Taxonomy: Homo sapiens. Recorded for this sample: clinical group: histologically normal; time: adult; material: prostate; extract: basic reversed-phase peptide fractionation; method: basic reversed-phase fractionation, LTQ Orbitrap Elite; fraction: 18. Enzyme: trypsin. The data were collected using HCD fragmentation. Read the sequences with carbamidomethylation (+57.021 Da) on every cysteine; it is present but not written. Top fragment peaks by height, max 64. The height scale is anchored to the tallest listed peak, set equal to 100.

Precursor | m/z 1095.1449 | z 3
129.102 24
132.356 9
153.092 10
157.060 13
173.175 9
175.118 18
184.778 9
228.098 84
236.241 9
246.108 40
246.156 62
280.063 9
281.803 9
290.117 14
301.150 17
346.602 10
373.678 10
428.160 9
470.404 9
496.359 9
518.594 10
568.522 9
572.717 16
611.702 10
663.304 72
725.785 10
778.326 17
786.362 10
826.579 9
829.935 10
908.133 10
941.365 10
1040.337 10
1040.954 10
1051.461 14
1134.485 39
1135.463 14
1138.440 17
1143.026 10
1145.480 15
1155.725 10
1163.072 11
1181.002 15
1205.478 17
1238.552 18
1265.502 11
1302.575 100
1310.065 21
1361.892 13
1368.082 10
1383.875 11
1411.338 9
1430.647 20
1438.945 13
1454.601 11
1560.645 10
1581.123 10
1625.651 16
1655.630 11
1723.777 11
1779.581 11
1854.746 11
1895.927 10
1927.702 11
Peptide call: SSAMSSDGSLAENGVMAEEKPAPQMN[Deamidated]GSTGDAR - 90%
Modified residues: deamidation on N26
Formula: C129H211N39O55S3
Calculated monoisotopic mass: 3282.4075 Da
Error: +1.6 ppm
Explained intensity: 44%
Protein: Constitutive coactivator of PPAR-gamma-like protein 1 (FAM120A, Q9NZB2)
Taxon: Homo sapiens
Order taken from the database: S1-A3, M4-E19, P21-A22, P23-M25, G27-D31
Assigned peaks: b2-H2O at 157.060; y1 at 175.118; b3-H2O at 228.098; b3 at 246.108; y2 at 246.156; int(SAM) at 290.117; y7 at 663.304; y8 at 778.326; y11 at 1134.485; y13 at 1302.575; y14 at 1430.647